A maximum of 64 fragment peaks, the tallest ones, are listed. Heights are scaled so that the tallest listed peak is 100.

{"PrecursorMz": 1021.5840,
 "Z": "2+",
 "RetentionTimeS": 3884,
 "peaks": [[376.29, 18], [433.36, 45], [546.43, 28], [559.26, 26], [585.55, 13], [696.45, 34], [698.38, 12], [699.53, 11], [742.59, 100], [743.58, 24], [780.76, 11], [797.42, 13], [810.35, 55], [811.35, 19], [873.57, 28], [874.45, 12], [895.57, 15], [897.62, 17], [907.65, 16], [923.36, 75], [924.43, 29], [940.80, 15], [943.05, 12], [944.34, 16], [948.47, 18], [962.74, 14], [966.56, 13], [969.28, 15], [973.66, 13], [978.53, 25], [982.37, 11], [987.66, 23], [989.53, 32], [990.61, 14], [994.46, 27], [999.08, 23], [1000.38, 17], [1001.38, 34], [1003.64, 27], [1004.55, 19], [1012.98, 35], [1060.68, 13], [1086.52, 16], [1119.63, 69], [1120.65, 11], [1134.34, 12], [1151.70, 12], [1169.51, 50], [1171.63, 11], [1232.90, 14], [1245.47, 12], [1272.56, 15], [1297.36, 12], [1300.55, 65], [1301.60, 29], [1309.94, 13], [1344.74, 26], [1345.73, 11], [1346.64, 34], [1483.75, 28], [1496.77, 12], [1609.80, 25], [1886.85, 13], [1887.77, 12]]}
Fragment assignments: 376.29 = y1 +K(tmt), 433.36 = y2 +G, 546.43 = y3 +I, 873.57 = y6 +MPV, 1119.63 = y8 +VF, 1232.90 = y9 +I, 1346.64 = y10 +N, 1483.75 = y11 +H, 559.26 = b3 +(tmt)-AEE, 696.45 = b4 +H, 810.35 = b5 +N, 923.36 = b6 +I, 1169.51 = b8 +VF, 585.55 = b8++, 1300.55 = b9 +M, 1496.77 = b11 +PV, 1609.80 = b12 +I, 1003.64 = y7-NH3, 1151.70 = b8-H2O, 895.57 = a6, 742.59 = y5 or y11++, 1012.98 = parent-H2O++, 811.35 = b5 13C, 874.45 = y6 13C, 924.43 = b6 13C, 1120.65 = y8 13C, 1301.60 = b9 13C
Candidates: {"(tmt)-AEEHNIVFMPVIGK(tmt)": "99%"}
Mods: a TMT 6/10/11-plex tag on the N-terminus and a TMT 6/10/11-plex tag on K14
Molecular formula: C88[13C]8H154N20[15N]2O24S
Error: +4.8 ppm
Backbone bonds with an ion: 9 of 13
From protein: Tuftelin-interacting protein 11 (Tfip11, Q9ERA6)
Protein's organism: Mus musculus
Neutral mass: 2041.153 Da
Residues the ladder does not order: A1-E3, V7-F8, P10-V11

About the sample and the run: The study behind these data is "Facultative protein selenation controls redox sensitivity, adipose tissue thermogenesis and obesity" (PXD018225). Sample species: Mus musculus. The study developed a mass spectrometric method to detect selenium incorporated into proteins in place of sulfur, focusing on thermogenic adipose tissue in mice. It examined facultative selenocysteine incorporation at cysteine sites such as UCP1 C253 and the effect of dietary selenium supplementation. Protease: trypsin. The measurements used LTQ Orbitrap Velos as the mass spectrometer and CID for fragmentation. The fragment scans are low resolution (about ±0.5 m/z).